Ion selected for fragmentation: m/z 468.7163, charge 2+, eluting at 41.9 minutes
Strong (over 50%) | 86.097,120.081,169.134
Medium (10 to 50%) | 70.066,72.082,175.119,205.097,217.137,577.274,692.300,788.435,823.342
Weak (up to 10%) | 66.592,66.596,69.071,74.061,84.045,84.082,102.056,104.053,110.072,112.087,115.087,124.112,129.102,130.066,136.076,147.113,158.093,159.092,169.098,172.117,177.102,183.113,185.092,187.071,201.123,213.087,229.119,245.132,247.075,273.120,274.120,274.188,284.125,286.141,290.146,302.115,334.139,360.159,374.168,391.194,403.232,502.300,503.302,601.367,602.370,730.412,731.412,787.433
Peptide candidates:
* IMDWTDR (0.99)
Modifications: none; Formula: C40H61N11O13S; Monoisotopic mass: 935.4171 Da; Mass error: +1.0 ppm; Share of listed intensity explained: 52%; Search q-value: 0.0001; From protein: Beta-ketoacyl-[acyl-carrier-protein] synthase III (fabH, A1B364); Position in protein: 146-152; Protein's organism: Paracoccus denitrificans
Ion assignments: 74.061 (Imm-T) | 86.097 (Imm-L/I) | 104.053 (Imm-M) | 112.087 (Imm-R-NH3) | 158.093 (y1-NH3) | 159.092 (Imm-W) | 175.119 (y1) | 217.137 (a2) | 245.132 (b2) | 247.075 (int MD) | 273.120 (y2-NH3) | 274.120 (int DW-CO) | 290.146 (y2) | 302.115 (int DW) | 360.159 (b3) | 374.168 (y3-NH3) | 391.194 (y3) | 577.274 (y4) | 692.300 (y5) | 823.342 (y6)

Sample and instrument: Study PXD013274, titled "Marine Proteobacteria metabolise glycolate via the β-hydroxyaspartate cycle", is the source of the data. Taxonomy: Paracoccus denitrificans PD1222. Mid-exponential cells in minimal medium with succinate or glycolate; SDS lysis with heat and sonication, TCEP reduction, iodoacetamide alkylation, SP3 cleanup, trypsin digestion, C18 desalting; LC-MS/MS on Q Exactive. Recorded for this sample: strain: PD1222; material: cells; time: mid-exponential phase; extract: SDS lysate, tryptic peptides (SP3). enzyme=trypsin. The measurements were made on Q Exactive.